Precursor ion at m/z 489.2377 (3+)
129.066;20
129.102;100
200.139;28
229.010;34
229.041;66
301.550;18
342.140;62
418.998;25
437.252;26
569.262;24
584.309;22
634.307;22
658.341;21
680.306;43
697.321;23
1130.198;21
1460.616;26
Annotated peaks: y3 +HGE at 342.140, y5 +QV at 569.262, y6 +Q at 697.321, b2 +KA at 200.139, b6 at 584.309, y6-NH3 at 680.306, b5-H2O at 437.252
Potential peptides:
  KAPGTEGQQQVHGE	probable, 90%
Formula: C60H96N20O23; Cleavages seen: 5 of 13; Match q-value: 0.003; Protein: Protein lifeguard 2 (FAIM2, Q9BWQ8); Protein positions: 11-24; Protein's organism: Homo sapiens; Residues whose order the peaks leave open: K1-A2, P3-E6, G7-Q8, Q10-V11, H12-E14

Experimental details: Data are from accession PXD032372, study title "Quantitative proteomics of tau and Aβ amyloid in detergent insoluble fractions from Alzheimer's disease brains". Sample source (organism): Homo sapiens. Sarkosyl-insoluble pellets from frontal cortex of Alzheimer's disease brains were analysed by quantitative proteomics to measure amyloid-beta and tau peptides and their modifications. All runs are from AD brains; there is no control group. Recorded for this sample: material: frontal cortex; clinical group: Alzheimer's disease. Enzyme used for proteolysis: Lys-N. Instrument: Orbitrap Eclipse (fragmentation by HCD).